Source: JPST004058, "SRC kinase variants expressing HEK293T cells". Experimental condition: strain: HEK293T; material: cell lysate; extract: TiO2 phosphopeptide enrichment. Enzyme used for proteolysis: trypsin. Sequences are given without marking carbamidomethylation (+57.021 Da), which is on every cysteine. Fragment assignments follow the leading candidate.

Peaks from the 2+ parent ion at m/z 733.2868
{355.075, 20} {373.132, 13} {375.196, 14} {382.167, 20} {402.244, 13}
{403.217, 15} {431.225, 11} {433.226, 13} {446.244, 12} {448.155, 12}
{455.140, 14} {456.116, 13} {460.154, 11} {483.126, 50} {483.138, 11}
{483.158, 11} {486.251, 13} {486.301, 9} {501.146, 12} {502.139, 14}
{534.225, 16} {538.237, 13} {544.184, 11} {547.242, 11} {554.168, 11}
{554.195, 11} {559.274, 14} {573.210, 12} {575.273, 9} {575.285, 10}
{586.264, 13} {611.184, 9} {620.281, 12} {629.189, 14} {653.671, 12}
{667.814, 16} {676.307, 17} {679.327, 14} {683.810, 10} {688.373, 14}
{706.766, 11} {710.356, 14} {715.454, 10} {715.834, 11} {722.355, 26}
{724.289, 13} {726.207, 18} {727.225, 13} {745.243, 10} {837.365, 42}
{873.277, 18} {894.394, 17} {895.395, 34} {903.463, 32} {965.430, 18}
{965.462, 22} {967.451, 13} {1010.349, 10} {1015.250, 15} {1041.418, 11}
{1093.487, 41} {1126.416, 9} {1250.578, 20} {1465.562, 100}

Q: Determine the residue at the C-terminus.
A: Arginine, i.e. R.

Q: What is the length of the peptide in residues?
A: 12 residues in total.

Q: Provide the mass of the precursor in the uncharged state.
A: The expression (m/z − 1.00728) × 2 evaluates to 1464.559 Da.

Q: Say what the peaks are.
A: {"b2-H2O": 355.075, "y3": 375.196, "y4": 446.244, "b3-H2O": 483.126, "b3": 501.146, "y10-H2O(2+)": 538.237, "y10(2+)": 547.242, "b4-H2O": 554.168, "y5": 575.273, "b5-H2O": 611.184, "b5": 629.189, "y6": 722.355, "precursor-H2O(2+)": 724.289, "b6-H2O": 726.207, "y7": 837.365, "b7-H2O": 873.277, "y8": 894.394, "y9": 965.430, "y10": 1093.487, "precursor": 1465.562}

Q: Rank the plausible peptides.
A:
1) EY(ph)QAGDFEAAER [firm]

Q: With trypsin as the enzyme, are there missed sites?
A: There are none.